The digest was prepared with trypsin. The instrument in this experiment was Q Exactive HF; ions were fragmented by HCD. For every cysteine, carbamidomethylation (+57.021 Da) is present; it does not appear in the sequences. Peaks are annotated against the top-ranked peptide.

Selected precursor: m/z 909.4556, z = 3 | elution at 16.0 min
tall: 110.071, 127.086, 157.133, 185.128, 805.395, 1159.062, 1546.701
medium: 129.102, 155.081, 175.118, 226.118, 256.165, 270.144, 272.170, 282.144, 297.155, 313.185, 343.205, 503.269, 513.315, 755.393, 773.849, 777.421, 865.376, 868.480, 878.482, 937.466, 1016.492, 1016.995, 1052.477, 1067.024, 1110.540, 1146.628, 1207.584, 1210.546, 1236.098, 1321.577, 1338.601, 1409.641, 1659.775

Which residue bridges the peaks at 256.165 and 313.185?
Delta = 57.020; match: glycine (G) (residue mass 57.021).

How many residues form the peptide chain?
Its length is 27 residues.

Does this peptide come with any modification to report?
No modifications to list.

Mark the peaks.
110.071  Imm-H
127.086  int(GP-CO)
155.081  int(GP)
157.133  a2
175.118  y1
185.128  b2
226.118  int(AGP)
256.165  b3
272.170  y2
282.144  int(PPS)
313.185  b4
343.205  y3
513.315  y5
773.849  y14^2
777.421  y7
937.466  y17^2
1016.492  y19^2
1016.995  b21-H2O^2
1052.477  y9
1067.024  y20^2
1110.540  y21^2
1159.062  y22^2
1207.584  y23^2
1210.546  y11
1236.098  y24^2
1321.577  y12-NH3
1338.601  y12
1409.641  y13
1546.701  y14
1659.775  y15

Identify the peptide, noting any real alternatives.
AIAGPPSTSATLIHAQGTCDTYAVAPR
Reliability: very likely, 95%

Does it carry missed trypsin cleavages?
No, none.

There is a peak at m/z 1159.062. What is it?
m/z 1159.062 corresponds to y22^2, i.e. the last 22 residues (PSTSATLIHAQGTCDTYAVAPR), charge 2+.

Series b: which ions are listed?
b2, b3 and b4.

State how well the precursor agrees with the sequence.
Theoretical m/z = 909.4571, thus error = -1.6 ppm.